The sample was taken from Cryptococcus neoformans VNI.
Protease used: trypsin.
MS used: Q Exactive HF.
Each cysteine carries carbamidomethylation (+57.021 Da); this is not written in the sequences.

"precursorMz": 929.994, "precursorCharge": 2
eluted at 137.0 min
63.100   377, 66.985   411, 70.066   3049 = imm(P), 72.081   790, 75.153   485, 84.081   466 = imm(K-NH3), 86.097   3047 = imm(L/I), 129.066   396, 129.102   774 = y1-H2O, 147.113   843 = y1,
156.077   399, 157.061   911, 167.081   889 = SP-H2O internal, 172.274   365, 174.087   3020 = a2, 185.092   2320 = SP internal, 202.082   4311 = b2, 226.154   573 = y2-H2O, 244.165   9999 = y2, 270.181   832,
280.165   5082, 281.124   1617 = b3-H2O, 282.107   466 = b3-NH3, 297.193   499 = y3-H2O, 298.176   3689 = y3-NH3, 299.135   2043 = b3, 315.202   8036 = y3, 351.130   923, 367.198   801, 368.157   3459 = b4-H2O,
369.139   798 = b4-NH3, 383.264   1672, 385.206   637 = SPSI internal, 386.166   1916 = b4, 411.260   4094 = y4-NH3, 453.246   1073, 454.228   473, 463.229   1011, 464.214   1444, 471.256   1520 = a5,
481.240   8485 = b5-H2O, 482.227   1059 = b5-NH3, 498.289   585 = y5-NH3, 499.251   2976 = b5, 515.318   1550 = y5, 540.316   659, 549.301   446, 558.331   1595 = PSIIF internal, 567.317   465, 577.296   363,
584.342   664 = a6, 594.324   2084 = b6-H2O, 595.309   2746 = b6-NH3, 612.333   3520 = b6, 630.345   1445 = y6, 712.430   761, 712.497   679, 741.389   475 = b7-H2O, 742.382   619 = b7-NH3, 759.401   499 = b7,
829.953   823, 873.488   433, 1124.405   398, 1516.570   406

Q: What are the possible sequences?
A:
1. NSPSIIFIDELDSIAPK (99%)

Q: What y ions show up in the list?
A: y1, y2, y3, y5 and y6.

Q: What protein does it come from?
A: Transitional endoplasmic reticulum ATPase (CNAG_04851, J9VXL1), residues 298 to 314.

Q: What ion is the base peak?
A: m/z 244.165 is y2: the last 2 residues (PK), charge 1+.

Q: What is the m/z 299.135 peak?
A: That peak, m/z 299.135, is b3: the first 3 residues (NSP), charge 1+.